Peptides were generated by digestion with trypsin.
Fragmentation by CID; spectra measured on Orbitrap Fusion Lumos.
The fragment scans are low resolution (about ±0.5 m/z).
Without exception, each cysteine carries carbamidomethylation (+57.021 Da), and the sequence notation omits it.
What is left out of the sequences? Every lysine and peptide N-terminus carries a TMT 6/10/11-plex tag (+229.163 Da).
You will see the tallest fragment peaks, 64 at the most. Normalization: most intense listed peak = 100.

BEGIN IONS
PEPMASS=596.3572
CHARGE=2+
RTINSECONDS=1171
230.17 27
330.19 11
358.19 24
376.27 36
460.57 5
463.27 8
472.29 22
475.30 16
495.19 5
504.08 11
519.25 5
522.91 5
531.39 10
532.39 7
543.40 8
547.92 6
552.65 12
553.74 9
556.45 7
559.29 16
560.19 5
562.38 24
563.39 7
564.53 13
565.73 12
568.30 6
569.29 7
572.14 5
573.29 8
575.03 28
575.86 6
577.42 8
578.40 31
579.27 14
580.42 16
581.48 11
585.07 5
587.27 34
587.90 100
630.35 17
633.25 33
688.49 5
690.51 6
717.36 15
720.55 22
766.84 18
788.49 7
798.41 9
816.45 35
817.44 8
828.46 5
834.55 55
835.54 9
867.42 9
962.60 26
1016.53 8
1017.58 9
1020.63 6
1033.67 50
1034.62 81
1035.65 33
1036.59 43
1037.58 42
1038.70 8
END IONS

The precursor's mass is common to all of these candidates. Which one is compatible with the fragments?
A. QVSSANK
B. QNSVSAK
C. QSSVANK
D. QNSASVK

Candidate D, QNSASVK. How many b and y ions match? 4 for A, 8 for B, 5 for C and 12 for D.

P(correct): 99%
Labelled peaks: 834.55 = y6; 376.27 = y1; 816.45 = b6; 587.27 = p-H2O 2+; 633.25 = y4; 358.19 = b1; 562.38 = y3; 472.29 = b2; 720.55 = y5; 630.35 = b4; 475.30 = y2; 559.29 = b3; 717.36 = b5; 330.19 = a1; 531.39 = a3; 798.41 = b6-H2O; 835.54 = y6 iso1; 788.49 = a6; 563.39 = y3 iso1; 560.19 = b3 iso1